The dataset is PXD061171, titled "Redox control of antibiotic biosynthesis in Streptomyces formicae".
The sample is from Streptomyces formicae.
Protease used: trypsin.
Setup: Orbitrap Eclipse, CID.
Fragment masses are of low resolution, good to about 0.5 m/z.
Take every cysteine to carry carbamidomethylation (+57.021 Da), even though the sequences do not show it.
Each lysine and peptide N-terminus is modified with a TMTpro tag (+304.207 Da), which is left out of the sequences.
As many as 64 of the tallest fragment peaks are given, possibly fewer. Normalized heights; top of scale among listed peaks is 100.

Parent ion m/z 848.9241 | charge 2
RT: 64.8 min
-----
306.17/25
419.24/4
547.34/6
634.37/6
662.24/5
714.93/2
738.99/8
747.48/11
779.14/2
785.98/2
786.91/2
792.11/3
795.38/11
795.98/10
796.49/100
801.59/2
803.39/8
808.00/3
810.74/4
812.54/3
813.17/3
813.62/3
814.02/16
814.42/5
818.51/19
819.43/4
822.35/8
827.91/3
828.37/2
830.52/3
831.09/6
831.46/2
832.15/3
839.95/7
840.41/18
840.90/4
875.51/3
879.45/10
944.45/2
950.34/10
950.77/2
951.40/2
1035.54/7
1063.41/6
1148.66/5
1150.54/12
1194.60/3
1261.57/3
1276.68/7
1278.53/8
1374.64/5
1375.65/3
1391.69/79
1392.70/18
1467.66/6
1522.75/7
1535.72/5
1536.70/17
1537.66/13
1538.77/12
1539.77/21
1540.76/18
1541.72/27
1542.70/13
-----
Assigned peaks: 306.17 is y2 | 419.24 is b1 | 547.34 is b2 | 634.37 is b3 | 662.24 is y5 | 747.48 is b4 | 801.59 is b5-NH3 | 818.51 is b5 | 819.43 is b5 isotope | 822.35 is y6 | 839.95 is precursor-H2O 2+ | 875.51 is b6 | 879.45 is y7 | 950.34 is y8 | 1035.54 is b7 | 1063.41 is y9 | 1148.66 is b8 | 1150.54 is y10 | 1261.57 is y11-NH3 | 1276.68 is b9 | 1278.53 is y11 | 1374.64 is b10-NH3 | 1375.65 is b10-NH3 isotope | 1391.69 is b10 | 1392.70 is b10 isotope | 1522.75 is b11
Top hit: NQSLAGCLQDMR
Confidence in the match: 99%
Modifications: only the fixed ones; Elemental formula: C62[13C]7H118N20[15N]2O23S2; Share of listed intensity explained: 43%; Protein's organism: Streptomyces formicae; Stretches of unproven order: none